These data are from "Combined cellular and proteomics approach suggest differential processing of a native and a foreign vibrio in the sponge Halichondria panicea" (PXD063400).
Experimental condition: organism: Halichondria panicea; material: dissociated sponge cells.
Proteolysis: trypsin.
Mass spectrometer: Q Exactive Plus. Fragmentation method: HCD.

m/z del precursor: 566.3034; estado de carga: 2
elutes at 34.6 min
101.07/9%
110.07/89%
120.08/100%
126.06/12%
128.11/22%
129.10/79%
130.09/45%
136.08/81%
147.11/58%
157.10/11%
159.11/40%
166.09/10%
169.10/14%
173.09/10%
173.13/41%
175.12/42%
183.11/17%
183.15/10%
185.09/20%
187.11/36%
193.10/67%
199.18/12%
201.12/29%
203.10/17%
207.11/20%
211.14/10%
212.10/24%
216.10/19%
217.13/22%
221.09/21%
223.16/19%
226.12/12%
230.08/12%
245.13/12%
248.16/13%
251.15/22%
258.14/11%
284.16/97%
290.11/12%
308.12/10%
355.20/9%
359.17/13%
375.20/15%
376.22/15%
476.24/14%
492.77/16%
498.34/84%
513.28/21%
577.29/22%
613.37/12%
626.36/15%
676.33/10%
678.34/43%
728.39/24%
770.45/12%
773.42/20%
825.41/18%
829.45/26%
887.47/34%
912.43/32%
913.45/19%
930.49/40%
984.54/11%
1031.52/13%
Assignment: FPNFIHTQK
Posterior probability: 0.99
Runners-up: none in contention
Modifications: none
Elemental formula: C54H78N14O13
Share of listed intensity explained: 33%
Bonds covered: 7 of 8
Measured neutral mass: 1130.592 Da
Termini: one end was not made by the enzyme
Order not shown by the fragments: T7-Q8
Peak annotations:
m/z 120.08: imm F
m/z 110.07: imm H
m/z 129.10: y1-H2O
m/z 147.11: y1
m/z 130.09: y1-NH3
m/z 887.47: y7
m/z 217.13: a2
m/z 513.28: y4
m/z 773.42: y6
m/z 492.77: y8++
m/z 376.22: y3
m/z 626.36: y5
m/z 359.17: b3
m/z 245.13: b2
m/z 258.14: y2-NH3
m/z 984.54: y8
m/z 101.07: imm Q